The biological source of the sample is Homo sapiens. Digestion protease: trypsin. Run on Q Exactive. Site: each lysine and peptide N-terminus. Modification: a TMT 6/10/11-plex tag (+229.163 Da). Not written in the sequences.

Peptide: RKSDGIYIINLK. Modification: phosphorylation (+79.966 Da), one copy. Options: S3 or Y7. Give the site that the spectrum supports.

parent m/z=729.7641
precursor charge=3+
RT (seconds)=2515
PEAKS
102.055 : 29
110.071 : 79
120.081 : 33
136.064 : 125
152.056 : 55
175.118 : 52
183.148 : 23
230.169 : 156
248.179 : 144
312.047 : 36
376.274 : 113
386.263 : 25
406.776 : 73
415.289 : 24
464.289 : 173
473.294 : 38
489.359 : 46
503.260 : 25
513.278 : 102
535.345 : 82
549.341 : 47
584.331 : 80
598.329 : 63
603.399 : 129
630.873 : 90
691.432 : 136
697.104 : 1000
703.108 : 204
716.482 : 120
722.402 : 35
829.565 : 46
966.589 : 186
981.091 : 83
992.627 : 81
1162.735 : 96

When tested against b4^2 at 513.278, y6 at 992.627 and y8 at 1162.735, the placement at S3 holds and the placement at Y7 does not. S3 bears the modification, and the peptide is RKS[Phospho]DGIYIINLK.

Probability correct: 0.99
What each peak is:
parent-H3PO4^3: 697.104
b4-H3PO4^2: 464.289
tag ion: 230.169
y3: 603.399
y4: 716.482
y1: 376.274
b4^2: 513.278
y8: 1162.735
b7-H3PO4^2: 630.873
y6: 992.627
b3-H3PO4^2: 406.776
b6^2: 598.329
b6-H3PO4^2: 549.341
y2: 489.359
y5: 829.565
y5^2: 415.289